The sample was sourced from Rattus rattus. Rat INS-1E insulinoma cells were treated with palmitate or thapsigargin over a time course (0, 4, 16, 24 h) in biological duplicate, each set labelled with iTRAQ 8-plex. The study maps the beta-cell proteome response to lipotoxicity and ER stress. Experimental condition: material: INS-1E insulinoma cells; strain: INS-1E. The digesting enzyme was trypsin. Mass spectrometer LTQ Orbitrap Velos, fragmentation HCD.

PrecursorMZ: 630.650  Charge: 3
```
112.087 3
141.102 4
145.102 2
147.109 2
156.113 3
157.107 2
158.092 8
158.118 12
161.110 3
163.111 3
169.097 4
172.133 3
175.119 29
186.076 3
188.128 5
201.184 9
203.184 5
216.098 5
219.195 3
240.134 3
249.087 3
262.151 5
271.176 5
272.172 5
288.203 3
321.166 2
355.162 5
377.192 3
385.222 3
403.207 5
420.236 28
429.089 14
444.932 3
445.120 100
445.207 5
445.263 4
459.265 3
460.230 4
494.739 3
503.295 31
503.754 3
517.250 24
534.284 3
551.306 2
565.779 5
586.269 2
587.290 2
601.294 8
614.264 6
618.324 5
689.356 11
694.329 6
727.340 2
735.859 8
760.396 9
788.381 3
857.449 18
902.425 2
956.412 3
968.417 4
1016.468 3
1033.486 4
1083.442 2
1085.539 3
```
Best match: (+304.21)-DNRDNNPAADTNLR - almost certain, 99%
Formula: C68[13C]7H124N27[15N]O29
Share of listed intensity explained: 53%
Backbone bonds with an ion: 11 of 13
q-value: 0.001
Order taken from the database: R3-D4, T11-N12
Fragment ions:
175.12,y1
288.20,y2
503.30,y4
618.32,y5
689.36,y6
760.40,y7
857.45,y8
1085.54,y10
735.86,y13++
420.24,b1
534.28,b2
403.21,b4++
460.23,b5++
1033.49,b6
517.25,b6++
565.78,b7++
601.29,b8++
694.33,b10++
157.11,y1-H2O
158.09,y1-NH3
271.18,y2-NH3
385.22,y3-NH3
727.34,y13-NH3++
788.38,b4-NH3
902.43,b5-NH3
1016.47,b6-NH3
141.10,int PA-CO
169.10,int PA
216.10,int TN
240.13,int PAA
355.16,int PAAD
112.09,imm. R-NH3